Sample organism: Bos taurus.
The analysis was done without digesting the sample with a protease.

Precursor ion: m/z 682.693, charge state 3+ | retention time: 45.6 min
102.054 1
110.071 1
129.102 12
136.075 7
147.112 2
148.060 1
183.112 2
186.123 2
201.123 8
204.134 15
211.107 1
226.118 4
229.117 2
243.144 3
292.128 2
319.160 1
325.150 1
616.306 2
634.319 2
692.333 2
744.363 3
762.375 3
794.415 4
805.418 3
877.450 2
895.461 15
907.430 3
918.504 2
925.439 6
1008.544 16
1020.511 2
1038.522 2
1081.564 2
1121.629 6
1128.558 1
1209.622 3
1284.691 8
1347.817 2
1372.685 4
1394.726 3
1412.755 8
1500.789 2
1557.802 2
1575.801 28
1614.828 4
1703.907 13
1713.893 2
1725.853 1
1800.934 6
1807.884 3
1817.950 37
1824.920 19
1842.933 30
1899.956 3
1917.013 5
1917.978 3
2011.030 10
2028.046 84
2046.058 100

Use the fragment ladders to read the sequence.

Since the precursor at m/z 682.693 has charge 3+, its neutral mass is 2045.057 Da.

Start at 19.018 (water plus a proton) and follow the y series from the C-terminus:
y1 147.112: +128.094 = K
y2 204.134: +57.022 = G
y3 319.160: +115.026 = D
y(n) 794.415: +475.255 = a gap that this step does not resolve
y(n) 895.461: +101.046 = T
y(n) 1008.544: +113.083 = L/I
y(n) 1121.629: +113.085 = L/I
y(n) 1284.691: +163.062 = Y
y(n) 1412.755: +128.064 = Q
y(n) 1575.801: +163.046 = Y
y(n) 1703.907: +128.106 = K
y(n) 1817.950: +114.043 = N
y(n) 1917.013: +99.063 = V
Step from the final y ion to the whole peptide (MH+): 129.05 = E

b ladder, read from the N-terminal end, beginning with a proton (1.007):
b2 229.117: +228.110 = perhaps D + L/I, or E + V, or M + P (order unknown)
b(n) 634.319: +405.202 = a gap that this step does not resolve
b(n) 762.375: +128.056 = Q
b(n) 925.439: +163.064 = Y
b(n) 1038.522: +113.083 = L/I
b(n) 1842.933: +804.411 = a gap that this step does not resolve
b(n) 1899.956: +57.023 = G
Between the last b ion and the whole peptide (MH+ - H2O): 128.10 = K

These singly charged ions give only part of the sequence: EVNKYQYLLT<gap 475.255>DGK. L = Leu or Ile.

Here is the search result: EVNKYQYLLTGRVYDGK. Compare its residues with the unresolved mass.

Gap 475.255 -> GRVY (475.254)
Its calculated mass is 2045.058 Da, and the precursor gives 2045.057.

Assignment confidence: 99%
Peak annotations: 147.11: y1; 204.13: y2; 319.16: y3; 794.42: y7; 895.46: y8; 1008.54: y9; 1121.63: y10; 1284.69: y11; 1412.76: y12; 1575.80: y13; 1703.91: y14; 1817.95: y15; 1917.01: y16; 229.12: b2; 634.32: b5; 762.38: b6; 925.44: b7; 1038.52: b8; 1842.93: b15; 1899.96: b16; 129.10: y1-H2O; 186.12: y2-H2O; 877.45: y8-H2O; 1557.80: y13-H2O; 1800.93: y15-NH3; 211.11: b2-H2O; 325.15: b3-H2O; 616.31: b5-H2O; 744.36: b6-H2O; 907.43: b7-H2O; 1020.51: b8-H2O; 1824.92: b15-H2O; 102.05: a1; 201.12: a2; 2046.06: parent; 243.14: internal NK; 292.13: internal YQ; 136.08: imm(Y)